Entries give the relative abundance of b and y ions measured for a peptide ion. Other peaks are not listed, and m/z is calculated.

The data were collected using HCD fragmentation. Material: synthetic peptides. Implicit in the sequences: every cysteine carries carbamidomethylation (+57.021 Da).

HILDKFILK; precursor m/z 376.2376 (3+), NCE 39
147.1128 <0.748> <y1>
251.1503 <1.000> <b2>
260.1969 <0.635> <y2>
364.2343 <0.206> <b3>
373.2809 <0.213> <y3>
377.7159 <0.088> <b6²⁺>
479.2613 <0.275> <b4>
520.3494 <0.051> <y4>

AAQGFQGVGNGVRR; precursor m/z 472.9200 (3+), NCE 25
143.0815 <0.119> <b2>
175.1190 <0.017> <y1>
271.1401 <0.041> <b3>
301.1801 <0.004> <y5²⁺>
328.1616 <0.014> <b4>
329.6908 <0.050> <y6²⁺>
379.2250 <0.022> <y7²⁺>
407.7357 <0.183> <y8²⁺>
471.7650 <0.127> <y9²⁺>
475.2299 <0.004> <b5>
545.2993 <0.143> <y10²⁺>
573.8100 <1.000> <y11²⁺>
603.2885 <0.008> <b6>
637.8392 <0.535> <y12²⁺>
673.3578 <0.069> <y13²⁺>

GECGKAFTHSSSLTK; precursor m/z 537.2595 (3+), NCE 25
147.1128 <0.262> <y1>
187.0713 <0.285> <b2>
380.2034 <0.225> <y7²⁺>
494.7189 <0.183> <b9²⁺>
538.2349 <0.819> <b10²⁺>
622.3406 <0.405> <y6>
632.3383 <0.416> <y12²⁺>
712.3536 <1.000> <y13²⁺>
732.3328 <0.322> <b14²⁺>
851.3716 <0.242> <b8>

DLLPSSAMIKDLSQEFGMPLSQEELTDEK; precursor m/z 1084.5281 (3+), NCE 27
147.1128 <0.056> <y1>
229.1183 <0.634> <b2>
276.1554 <0.064> <y2>
342.2024 <0.203> <b3>
391.1823 <0.050> <y3>
492.2300 <0.122> <y4>
605.3141 <0.085> <y5>
644.8170 <0.821> <y11²⁺>
710.3372 <0.093> <y12²⁺>
734.3567 <0.070> <y6>
812.3821 <0.094> <y14²⁺>
814.9136 <0.064> <b15²⁺>
815.3968 <0.072> <b8>
863.3993 <0.091> <y7>
888.4478 <0.032> <b16²⁺>
916.9586 <0.121> <b17²⁺>
928.4808 <0.057> <b9>
982.4788 <0.042> <b18²⁺>
991.4578 <0.089> <y8>
1078.4899 <0.292> <y9>
1162.5518 <0.039> <y20²⁺>
1191.5740 <0.082> <y10>
1288.6267 <1.000> <y11>
1419.6672 <0.060> <y12>
1455.6910 <0.407> <y26²⁺>
1476.6886 <0.183> <y13>
1623.7571 <0.117> <y14>
1963.9503 <0.039> <b18>

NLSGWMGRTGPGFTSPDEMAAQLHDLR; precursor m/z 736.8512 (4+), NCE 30
175.1190 <0.168> <y1>
228.1343 <1.000> <b2>
270.6481 <0.061> <y4²⁺>
288.2030 <0.905> <y2>
315.1663 <0.136> <b3>
327.1901 <0.057> <y5²⁺>
372.1878 <0.050> <b4>
391.2194 <0.028> <y6²⁺>
403.2299 <0.223> <y3>
426.7379 <0.136> <y7²⁺>
462.2565 <0.150> <y8²⁺>
465.8943 <0.048> <y12³⁺>
527.7767 <0.094> <y9²⁺>
540.2889 <0.462> <y4>
558.2671 <0.057> <b5>
592.2980 <0.142> <y10²⁺>
628.9685 <0.018> <y17³⁺>
649.8115 <0.048> <y11²⁺>
653.3729 <0.338> <y5>
698.3379 <0.754> <y12²⁺>
741.8539 <0.239> <y13²⁺>
752.6990 <0.181> <y21³⁺>
781.4315 <0.357> <y6>
792.3777 <0.153> <y14²⁺>
796.3792 <0.241> <y22³⁺>
852.4686 <0.552> <y7>
858.4056 <0.109> <y23³⁺>
877.4128 <0.283> <y24³⁺>
894.4227 <0.079> <y16²⁺>
902.4301 <0.025> <b8>
906.4235 <0.566> <y25³⁺>
923.5057 <0.578> <y8>
942.9491 <0.057> <y17²⁺>
971.4598 <0.022> <y18²⁺>
1054.5463 <0.214> <y9>
1060.4993 <0.054> <b10>
1128.5449 <0.092> <y21²⁺>
1183.5889 <0.105> <y10>
1194.0652 <0.061> <y22²⁺>
1298.6157 <0.084> <y11>
1395.6686 <0.283> <y12>
1482.7006 <0.072> <y13>

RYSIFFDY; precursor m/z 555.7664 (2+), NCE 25
182.0812 <0.729> <y1>
297.1081 <0.650> <y2>
320.1717 <0.012> <b2>
334.1818 <0.026> <b5²⁺>
407.2037 <0.025> <b3>
407.7159 <0.022> <b6²⁺>
444.1765 <0.110> <y3>
465.2294 <0.014> <b7²⁺>
520.2878 <0.379> <b4>
591.2449 <0.036> <y4>
667.3562 <0.860> <b5>
814.4246 <0.743> <b6>
929.4516 <1.000> <b7>

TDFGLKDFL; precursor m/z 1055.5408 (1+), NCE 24
421.1718 <0.115> <b4>
522.2922 <0.370> <y4>
534.2559 <0.415> <b5>
635.3763 <0.068> <y5>
662.3508 <0.227> <b6>
692.3978 <0.151> <y6>
777.3777 <0.655> <b7>
839.4662 <0.742> <y7>
924.4462 <1.000> <b8>

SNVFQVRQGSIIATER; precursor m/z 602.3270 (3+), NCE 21
175.1190 <0.007> <y1>
202.0822 <0.349> <b2>
295.1689 <0.021> <y5²⁺>
301.1506 <0.206> <b3>
304.1616 <0.007> <y2>
351.7109 <0.015> <y6²⁺>
405.2092 <0.059> <y3>
416.2272 <0.028> <b7²⁺>
448.2191 <0.030> <b4>
476.2463 <0.161> <y4>
480.2565 <0.020> <b8²⁺>
508.7672 <0.026> <b9²⁺>
552.2833 <0.081> <b10²⁺>
565.8174 <0.168> <y10²⁺>
576.2776 <0.026> <b5>
589.3304 <0.229> <y5>
608.8253 <0.123> <b11²⁺>
615.3517 <0.211> <y11²⁺>
665.3673 <0.056> <b12²⁺>
675.3461 <0.027> <b6>
679.3810 <0.335> <y12²⁺>
700.8859 <0.092> <b13²⁺>
702.4145 <0.044> <y6>
752.9152 <1.000> <y13²⁺>
789.4465 <0.041> <y7>
802.4493 <0.427> <y14²⁺>
846.4680 <0.033> <y8>
974.5266 <0.021> <y9>
1103.5592 <0.024> <b10>
1216.6433 <0.011> <b11>

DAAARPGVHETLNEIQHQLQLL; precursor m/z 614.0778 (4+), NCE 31
132.1019 <0.851> <y1>
187.0713 <0.051> <b2>
245.1860 <0.443> <y2>
329.1456 <0.030> <b4>
438.2278 <0.111> <b9²⁺>
485.2467 <0.051> <b5>
502.7491 <0.191> <b10²⁺>
553.2729 <0.139> <b11²⁺>
582.2994 <0.054> <b6>
609.8149 <0.162> <b12²⁺>
618.3408 <0.067> <y10²⁺>
656.6609 <0.883> <b18³⁺>
666.8364 <0.146> <b13²⁺>
694.3556 <0.753> <b19³⁺>
731.3577 <0.653> <b14²⁺>
737.0418 <1.000> <b20³⁺>
738.3893 <0.217> <b8>
774.7365 <0.095> <b21³⁺>
787.8997 <0.154> <b15²⁺>
851.9290 <0.118> <b16²⁺>
984.4877 <0.088> <b18²⁺>
1041.0298 <0.142> <b19²⁺>
1105.0591 <0.075> <b20²⁺>

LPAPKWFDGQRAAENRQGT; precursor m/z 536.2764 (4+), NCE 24
120.0655 <0.006> <y1>
211.1441 <0.057> <b2>
282.1812 <0.016> <b3>
347.2078 <0.008> <b6²⁺>
420.7420 <0.009> <b7²⁺>
478.2554 <0.011> <b8²⁺>
483.8992 <0.005> <y13³⁺>
501.7574 <0.003> <y9²⁺>
507.3289 <0.007> <b5>
523.2720 <0.005> <b14³⁺>
545.9256 <0.018> <y14³⁺>
565.7867 <0.004> <y10²⁺>
575.2896 <0.009> <y5>
588.6239 <0.022> <y15³⁺>
594.2974 <0.087> <y11²⁺>
613.3201 <0.006> <b16³⁺>
620.9749 <0.352> <y16³⁺>
644.6539 <0.433> <y17³⁺>
651.8109 <0.085> <y12²⁺>
675.0134 <0.005> <b18³⁺>
677.0048 <1.000> <y18³⁺>
725.3451 <0.047> <y13²⁺>
818.3848 <0.049> <y14²⁺>
882.4323 <0.008> <y15²⁺>
930.9586 <0.025> <y16²⁺>

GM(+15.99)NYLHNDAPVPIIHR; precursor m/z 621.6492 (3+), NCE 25
175.1190 <0.032> <y1>
205.0641 <0.015> <b2>
312.1779 <0.011> <y2>
318.2030 <0.490> <y5²⁺>
416.2636 <0.098> <y7²⁺>
425.2619 <0.065> <y3>
451.7822 <0.062> <y8²⁺>
481.1953 <0.044> <b8²⁺>
516.7138 <0.089> <b9²⁺>
538.3460 <0.047> <y4>
565.2402 <0.322> <b10²⁺>
614.7744 <0.101> <b11²⁺>
634.8466 <0.026> <y11²⁺>
635.3987 <1.000> <y5>
691.3886 <0.012> <y12²⁺>
732.3134 <0.012> <b6>
734.4672 <0.050> <y6>
772.9202 <0.009> <y13²⁺>
829.9417 <0.074> <y14²⁺>
831.5200 <0.191> <y7>
846.3563 <0.008> <b7>
961.3832 <0.055> <b8>
1032.4204 <0.292> <b9>
1228.5415 <0.132> <b11>

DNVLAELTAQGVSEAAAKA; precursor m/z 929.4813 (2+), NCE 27
218.1499 <0.341> <y2>
230.0771 <0.520> <b2>
289.1870 <0.260> <y3>
329.1456 <1.000> <b3>
360.2242 <0.287> <y4>
431.2613 <0.198> <y5>
442.2296 <0.481> <b4>
513.2667 <0.374> <b5>
560.3038 <0.114> <y6>
642.3093 <0.519> <b6>
647.3359 <0.499> <y7>
746.4043 <0.112> <y8>
755.3934 <0.281> <b7>
765.4121 <0.049> <y16²⁺>
803.4258 <0.706> <y9>
856.4411 <0.258> <b8>
884.9574 <0.038> <b18²⁺>
927.4782 <0.109> <b9>
931.4843 <0.471> <y10>
1002.5214 <0.665> <y11>
1055.5367 <0.059> <b10>
1103.5691 <0.920> <y12>
1112.5582 <0.121> <b11>
1211.6266 <0.079> <b12>
1216.6532 <0.406> <y13>
1345.6958 <0.308> <y14>
1416.7329 <0.261> <y15>
1529.8170 <0.030> <y16>

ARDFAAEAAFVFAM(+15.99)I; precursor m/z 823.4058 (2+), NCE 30
132.1019 <0.035> <y1>
228.1455 <0.020> <b2>
279.1373 <1.000> <y2>
343.1725 <0.035> <b3>
350.1744 <0.418> <y3>
416.7010 <0.156> <b8²⁺>
452.2196 <0.329> <b9²⁺>
490.2408 <0.068> <b4>
497.2428 <0.269> <y4>
525.7538 <0.435> <b10²⁺>
561.2780 <0.141> <b5>
575.2880 <0.415> <b11²⁺>
596.3112 <0.072> <y5>
632.3151 <0.088> <b6>
648.8222 <0.143> <b12²⁺>
684.3408 <0.028> <b13²⁺>
743.3796 <0.032> <y6>
761.3577 <0.224> <b7>
814.4167 <0.030> <y7>
832.3948 <0.198> <b8>
903.4319 <0.570> <b9>
1050.5004 <0.680> <b10>
1149.5687 <0.920> <b11>
1296.6372 <0.430> <b12>
1367.6743 <0.403> <b13>